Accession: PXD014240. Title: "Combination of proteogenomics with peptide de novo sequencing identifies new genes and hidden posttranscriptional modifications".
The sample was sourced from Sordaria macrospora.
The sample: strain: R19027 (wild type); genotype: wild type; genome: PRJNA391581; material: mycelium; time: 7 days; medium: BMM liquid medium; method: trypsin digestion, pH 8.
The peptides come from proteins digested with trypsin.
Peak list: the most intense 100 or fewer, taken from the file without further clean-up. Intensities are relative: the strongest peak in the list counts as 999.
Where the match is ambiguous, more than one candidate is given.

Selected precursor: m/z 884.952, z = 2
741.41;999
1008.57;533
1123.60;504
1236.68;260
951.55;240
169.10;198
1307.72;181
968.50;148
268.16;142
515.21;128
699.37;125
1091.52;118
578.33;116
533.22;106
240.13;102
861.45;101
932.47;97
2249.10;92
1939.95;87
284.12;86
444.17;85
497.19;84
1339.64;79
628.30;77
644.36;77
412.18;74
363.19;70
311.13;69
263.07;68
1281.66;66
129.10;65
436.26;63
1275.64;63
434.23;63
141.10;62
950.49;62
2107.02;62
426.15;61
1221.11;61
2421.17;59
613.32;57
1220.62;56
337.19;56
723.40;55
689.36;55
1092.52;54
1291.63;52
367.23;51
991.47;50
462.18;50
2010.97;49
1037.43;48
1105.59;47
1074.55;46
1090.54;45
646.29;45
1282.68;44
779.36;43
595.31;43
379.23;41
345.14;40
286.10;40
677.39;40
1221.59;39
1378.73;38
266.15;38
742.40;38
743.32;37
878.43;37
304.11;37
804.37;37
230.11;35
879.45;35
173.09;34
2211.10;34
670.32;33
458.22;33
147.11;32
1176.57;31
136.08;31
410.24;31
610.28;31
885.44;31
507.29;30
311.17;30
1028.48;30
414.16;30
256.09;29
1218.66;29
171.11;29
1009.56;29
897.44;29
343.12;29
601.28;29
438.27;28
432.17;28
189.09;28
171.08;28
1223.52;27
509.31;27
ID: TSDSAALDGPLPPLASEK
Certainty: 99%
Elemental formula: C76H125N19O29
Calculated mass: 1767.8891 Da
Bonds covered: 12 of 17
Protein: Ubiquitin carboxyl-terminal hydrolase (SMACR_04216, A0A8S8ZM33)
Species: Sordaria macrospora
Order not shown by the fragments: T1-S2, S4-A5, P10-L11, P13-L14, S16-E17
Peak annotations:
129.10 → y1-H2O
147.11 → y1
171.08 → b2-H2O
189.09 → b2
230.11 → internal SAA
268.16 → internal GPL
286.10 → b3-H2O
304.11 → b3
345.14 → internal DSAA
363.19 → y3
379.23 → internal PPLA
434.23 → y4
444.17 → b5-H2O
462.18 → b5
515.21 → b6-H2O
533.22 → b6
644.36 → y6
723.40 → y7-H2O
741.41 → y7
743.32 → b8-H2O
951.55 → y9
1008.57 → y10
1028.48 → b11
1105.59 → y11-H2O
1123.60 → y11
1218.66 → y12-H2O
1236.68 → y12
1307.72 → y13